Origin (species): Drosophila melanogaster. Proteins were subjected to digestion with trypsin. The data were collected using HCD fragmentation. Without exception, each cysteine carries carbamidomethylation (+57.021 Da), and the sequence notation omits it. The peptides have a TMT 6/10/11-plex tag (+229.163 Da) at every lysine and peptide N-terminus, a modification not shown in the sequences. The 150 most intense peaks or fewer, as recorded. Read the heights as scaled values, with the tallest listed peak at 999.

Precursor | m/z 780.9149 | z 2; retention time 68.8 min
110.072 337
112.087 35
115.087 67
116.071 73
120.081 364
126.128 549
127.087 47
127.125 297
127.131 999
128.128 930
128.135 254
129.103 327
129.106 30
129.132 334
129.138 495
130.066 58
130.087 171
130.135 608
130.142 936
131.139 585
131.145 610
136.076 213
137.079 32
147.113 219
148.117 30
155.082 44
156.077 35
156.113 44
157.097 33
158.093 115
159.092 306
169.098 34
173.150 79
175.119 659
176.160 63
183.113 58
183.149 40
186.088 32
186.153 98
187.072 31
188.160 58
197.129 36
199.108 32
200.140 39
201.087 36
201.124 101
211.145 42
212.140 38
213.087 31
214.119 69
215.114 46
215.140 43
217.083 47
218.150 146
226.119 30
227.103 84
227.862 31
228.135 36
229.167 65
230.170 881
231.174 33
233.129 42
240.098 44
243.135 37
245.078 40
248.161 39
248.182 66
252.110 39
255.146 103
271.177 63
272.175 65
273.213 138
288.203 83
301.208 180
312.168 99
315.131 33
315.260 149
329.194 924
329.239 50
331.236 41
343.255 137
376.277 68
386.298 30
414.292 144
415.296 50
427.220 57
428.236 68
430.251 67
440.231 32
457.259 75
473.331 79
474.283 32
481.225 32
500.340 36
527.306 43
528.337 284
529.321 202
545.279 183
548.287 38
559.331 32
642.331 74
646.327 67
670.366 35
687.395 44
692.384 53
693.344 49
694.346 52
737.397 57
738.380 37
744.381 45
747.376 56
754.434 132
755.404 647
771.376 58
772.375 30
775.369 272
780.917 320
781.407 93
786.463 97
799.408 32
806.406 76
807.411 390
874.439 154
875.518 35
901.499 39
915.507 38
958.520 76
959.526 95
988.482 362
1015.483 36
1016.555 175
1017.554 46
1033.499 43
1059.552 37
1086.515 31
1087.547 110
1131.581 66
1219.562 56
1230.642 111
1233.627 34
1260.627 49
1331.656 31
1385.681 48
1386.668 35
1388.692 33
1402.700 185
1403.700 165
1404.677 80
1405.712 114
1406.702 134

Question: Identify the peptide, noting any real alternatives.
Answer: AEDTEVNVWIR [high, 99%]

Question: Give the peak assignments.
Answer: 175.119 y1 | 288.203 y2 | 474.283 y3 | 687.395 y5 | 786.463 y6 | 915.507 y7 | 1016.555 y8 | 1131.581 y9 | 1260.627 y10 | 301.208 b1 | 430.251 b2 | 545.279 b3 | 646.327 b4 | 775.369 b5 | 874.439 b6 | 988.482 b7 | 1087.547 b8 | 158.093 y1-NH3 | 271.177 y2-NH3 | 457.259 y3-NH3 | 670.366 y5-NH3 | 273.213 a1 | 747.376 a5 | 1059.552 a8 | 780.917 prec++ | 112.087 immonium R-NH3 | 159.092 immonium W | 230.170 intact tag | 126.128 reporter ion | 127.125 reporter ion | 127.131 reporter ion | 128.128 reporter ion | 128.135 reporter ion | 129.132 reporter ion | 129.138 reporter ion | 130.135 reporter ion | 130.142 reporter ion | 131.139 reporter ion | 131.145 reporter ion | 231.174 intact tag isotope | 1017.554 y8 isotope